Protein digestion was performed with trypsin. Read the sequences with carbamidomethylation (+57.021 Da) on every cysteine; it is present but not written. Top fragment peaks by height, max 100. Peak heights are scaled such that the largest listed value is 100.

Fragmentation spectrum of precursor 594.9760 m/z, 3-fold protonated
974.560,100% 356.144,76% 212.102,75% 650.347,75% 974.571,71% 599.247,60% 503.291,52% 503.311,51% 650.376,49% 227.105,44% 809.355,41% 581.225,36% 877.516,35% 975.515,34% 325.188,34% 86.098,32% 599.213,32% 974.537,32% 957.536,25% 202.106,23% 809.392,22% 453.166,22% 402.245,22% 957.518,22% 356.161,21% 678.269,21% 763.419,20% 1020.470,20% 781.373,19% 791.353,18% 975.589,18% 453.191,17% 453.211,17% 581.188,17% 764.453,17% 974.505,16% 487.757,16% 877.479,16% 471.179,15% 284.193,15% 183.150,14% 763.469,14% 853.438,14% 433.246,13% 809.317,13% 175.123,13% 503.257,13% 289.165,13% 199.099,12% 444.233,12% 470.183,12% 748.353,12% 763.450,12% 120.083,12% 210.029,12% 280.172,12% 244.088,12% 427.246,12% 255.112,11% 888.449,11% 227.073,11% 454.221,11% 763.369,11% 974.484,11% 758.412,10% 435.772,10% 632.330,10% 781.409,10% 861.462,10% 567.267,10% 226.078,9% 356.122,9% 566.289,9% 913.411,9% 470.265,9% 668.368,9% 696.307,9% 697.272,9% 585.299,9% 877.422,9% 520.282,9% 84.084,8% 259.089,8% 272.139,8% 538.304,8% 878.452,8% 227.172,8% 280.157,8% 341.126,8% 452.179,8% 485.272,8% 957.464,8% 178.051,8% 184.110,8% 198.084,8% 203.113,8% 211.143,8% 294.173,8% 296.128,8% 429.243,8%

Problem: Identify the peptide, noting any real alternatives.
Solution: QDPEEPIPNLFTINR - 0.99

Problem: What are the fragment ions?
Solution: internal-PEE at 356.144, b5 at 599.247, y4 at 503.291, y5 at 650.376, b7 at 809.355, b5-H2O at 581.225, internal-IPN at 325.188, imm. L/I at 86.098, y8 at 974.537, b4-NH3 at 453.166, y3 at 402.245, y8-NH3 at 957.518, b6-H2O at 678.269, b9 at 1020.470, a7 at 781.373, b7-H2O at 791.353, internal-PEEP at 453.191, y8(2+) at 487.757, y7 at 877.479, internal-DPEE at 471.179, y1 at 175.123, y2 at 289.165, b4 at 470.183, y6 at 763.450, imm. F at 120.083, b2 at 244.088, b2-NH3 at 227.073, y5-H2O at 632.330, b2-H2O at 226.078, internal-PEEPI at 566.289, b6 at 696.307, y2-NH3 at 272.139, b4-H2O at 452.179, y4-H2O at 485.272